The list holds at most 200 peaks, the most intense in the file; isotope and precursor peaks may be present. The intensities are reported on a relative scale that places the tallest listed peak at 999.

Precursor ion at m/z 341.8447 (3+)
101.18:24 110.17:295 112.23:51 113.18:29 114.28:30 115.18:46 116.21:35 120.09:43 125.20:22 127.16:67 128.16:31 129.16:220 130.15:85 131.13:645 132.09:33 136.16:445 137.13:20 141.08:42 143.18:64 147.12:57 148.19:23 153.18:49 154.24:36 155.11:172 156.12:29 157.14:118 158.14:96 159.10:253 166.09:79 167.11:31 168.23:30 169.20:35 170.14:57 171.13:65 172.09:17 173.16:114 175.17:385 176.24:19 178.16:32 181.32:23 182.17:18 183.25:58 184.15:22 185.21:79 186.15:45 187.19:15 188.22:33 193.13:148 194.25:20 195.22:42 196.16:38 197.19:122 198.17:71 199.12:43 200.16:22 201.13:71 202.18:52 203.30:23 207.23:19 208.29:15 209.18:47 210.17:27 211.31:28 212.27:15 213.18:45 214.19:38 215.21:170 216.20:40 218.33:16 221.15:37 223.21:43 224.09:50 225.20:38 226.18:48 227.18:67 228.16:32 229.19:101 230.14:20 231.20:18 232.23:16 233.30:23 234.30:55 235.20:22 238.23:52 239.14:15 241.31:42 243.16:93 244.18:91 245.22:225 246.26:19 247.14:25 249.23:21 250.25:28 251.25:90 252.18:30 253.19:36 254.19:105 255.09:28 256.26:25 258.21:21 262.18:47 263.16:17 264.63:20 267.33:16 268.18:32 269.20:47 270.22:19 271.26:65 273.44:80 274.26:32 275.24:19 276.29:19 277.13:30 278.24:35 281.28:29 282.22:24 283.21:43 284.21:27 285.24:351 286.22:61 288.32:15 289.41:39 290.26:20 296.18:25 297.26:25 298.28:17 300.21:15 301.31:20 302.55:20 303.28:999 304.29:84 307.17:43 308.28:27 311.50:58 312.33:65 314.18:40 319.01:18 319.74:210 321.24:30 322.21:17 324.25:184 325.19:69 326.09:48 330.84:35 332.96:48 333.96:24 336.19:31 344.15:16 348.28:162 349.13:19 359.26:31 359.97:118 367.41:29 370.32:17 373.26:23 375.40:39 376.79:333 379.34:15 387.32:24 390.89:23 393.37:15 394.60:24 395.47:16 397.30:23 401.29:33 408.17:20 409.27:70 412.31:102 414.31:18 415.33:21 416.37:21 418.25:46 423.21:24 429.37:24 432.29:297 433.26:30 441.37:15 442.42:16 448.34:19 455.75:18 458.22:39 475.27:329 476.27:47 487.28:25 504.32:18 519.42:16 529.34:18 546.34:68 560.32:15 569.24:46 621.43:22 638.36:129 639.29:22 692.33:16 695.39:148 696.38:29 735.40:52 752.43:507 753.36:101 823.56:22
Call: ISAGGYGDKR
Confidence: 99%
Modifications: none; Molecular formula: C43H70N14O15; Error: -2.2 ppm; Explained intensity: 35%; Bond coverage: 8 of 9; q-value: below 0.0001; Precursor neutral mass: 1022.512 Da; Residues the ladder does not order: I1-S2
Fragment annotation: 136.16 Imm-Y, 157.14 y1-H2O, 173.16 a2, 175.17 y1, 201.13 b2, 254.19 b3-H2O, 285.24 y2-H2O, 303.28 y2, 319.74 y5++, 348.28 y6++, 376.79 y7++, 412.31 y8++, 418.25 y3, 475.27 y4, 476.27 y4 isotope, 638.36 y5, 639.29 y5 isotope, 695.39 y6, 696.38 y6 isotope, 752.43 y7, 753.36 y7 isotope

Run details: Sample: Salmonella phage SPN3US. The proteins had been digested by trypsin. Tandem mass spectra were obtained on Orbitrap Fusion Lumos. Fragments were measured at unit resolution, so match them within 0.5 m/z.